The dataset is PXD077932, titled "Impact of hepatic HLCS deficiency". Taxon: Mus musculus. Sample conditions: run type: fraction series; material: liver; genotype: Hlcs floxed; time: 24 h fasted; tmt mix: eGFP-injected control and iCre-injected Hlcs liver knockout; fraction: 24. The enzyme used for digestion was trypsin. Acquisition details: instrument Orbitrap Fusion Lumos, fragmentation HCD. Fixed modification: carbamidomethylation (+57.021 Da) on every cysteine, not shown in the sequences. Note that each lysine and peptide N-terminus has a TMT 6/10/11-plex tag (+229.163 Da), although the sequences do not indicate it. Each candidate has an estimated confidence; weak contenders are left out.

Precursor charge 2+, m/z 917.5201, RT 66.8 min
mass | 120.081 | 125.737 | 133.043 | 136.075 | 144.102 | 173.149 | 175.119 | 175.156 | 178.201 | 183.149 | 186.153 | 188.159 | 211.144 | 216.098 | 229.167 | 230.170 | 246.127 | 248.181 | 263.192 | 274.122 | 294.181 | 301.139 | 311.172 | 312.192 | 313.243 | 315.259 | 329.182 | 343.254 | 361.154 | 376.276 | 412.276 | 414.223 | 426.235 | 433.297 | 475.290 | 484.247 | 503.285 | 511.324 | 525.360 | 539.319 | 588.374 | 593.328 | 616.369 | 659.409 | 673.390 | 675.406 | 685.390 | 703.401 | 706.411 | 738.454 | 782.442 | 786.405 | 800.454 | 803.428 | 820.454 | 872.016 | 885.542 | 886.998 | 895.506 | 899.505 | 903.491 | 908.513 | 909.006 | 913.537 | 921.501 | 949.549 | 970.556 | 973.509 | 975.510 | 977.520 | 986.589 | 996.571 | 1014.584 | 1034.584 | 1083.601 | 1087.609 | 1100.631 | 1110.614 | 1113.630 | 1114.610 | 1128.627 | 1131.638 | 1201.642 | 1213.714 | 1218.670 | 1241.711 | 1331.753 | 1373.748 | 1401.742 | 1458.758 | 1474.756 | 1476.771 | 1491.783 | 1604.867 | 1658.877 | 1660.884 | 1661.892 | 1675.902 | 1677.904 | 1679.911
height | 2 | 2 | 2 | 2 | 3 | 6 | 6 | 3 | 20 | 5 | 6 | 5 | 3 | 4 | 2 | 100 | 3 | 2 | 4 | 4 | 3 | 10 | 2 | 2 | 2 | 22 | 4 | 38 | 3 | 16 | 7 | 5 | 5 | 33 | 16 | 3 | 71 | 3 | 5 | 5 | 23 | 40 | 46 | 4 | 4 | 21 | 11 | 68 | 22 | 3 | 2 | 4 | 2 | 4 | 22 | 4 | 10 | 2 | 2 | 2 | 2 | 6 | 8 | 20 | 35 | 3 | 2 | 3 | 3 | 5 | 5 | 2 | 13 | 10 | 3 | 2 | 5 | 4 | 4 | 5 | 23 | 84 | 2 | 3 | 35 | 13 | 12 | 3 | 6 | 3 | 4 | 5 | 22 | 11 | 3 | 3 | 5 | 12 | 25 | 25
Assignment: LCLSPLTNLCGK
How sure: high
Other candidates: none found
Chemical formula: C74[13C]8H142N18[15N]2O22S2 | Precursor error: -0.1 ppm | Bond coverage: 11 of 11 | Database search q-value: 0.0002 | From protein: All-trans-retinol dehydrogenase [NAD(+)] ADH4 (Adh4, Q9QYY9) | Protein positions: 103-114 | Organism: Mus musculus | Precursor neutral mass: 1833.026 Da | Order not shown by the fragments: none
Fragment matches: 230.17 tag ion, 1131.64 y8, 503.29 b2, 703.40 b4, 616.37 b3, 593.33 y3, 343.25 b1, 921.50 y6, 1218.67 y9, 433.30 y2, 1128.63 b8, 588.37 a3, 315.26 a1, 820.45 y5, 1491.78 y11, 706.41 y4, 675.41 a4, 913.54 b6, 475.29 a2, 376.28 y1, 1241.71 b9, 1014.58 b7, 1331.75 y10, 685.39 b4-H2O, 885.54 a6, 1034.58 y7, 909.01 parent-NH3^2+, 908.51 parent-H2O^2+, 1401.74 b10, 426.24 int(PLTN), 1114.61 y8-NH3, 183.15 int(PL-CO), 539.32 int(PLTNL), 986.59 a7, 1100.63 a8, 1113.63 y8-H2O, 803.43 y5-NH3, 329.18 int(LTN), 1110.61 b8-H2O, 1474.76 y11-NH3, 274.12 int(CL), 216.10 int(TN), 211.14 int(PL), 1373.75 a10, 294.18 int(PLT-H2O), 1458.76 b11, 1213.71 a9, 246.13 int(CL-CO), 361.15 int(CLS), 1201.64 y9-NH3, 996.57 b7-H2O, 312.19 int(PLT), 782.44 b5-H2O, 311.17 int(LTN-H2O), 903.49 y6-H2O, 800.45 b5, 133.04 imm. C(cam)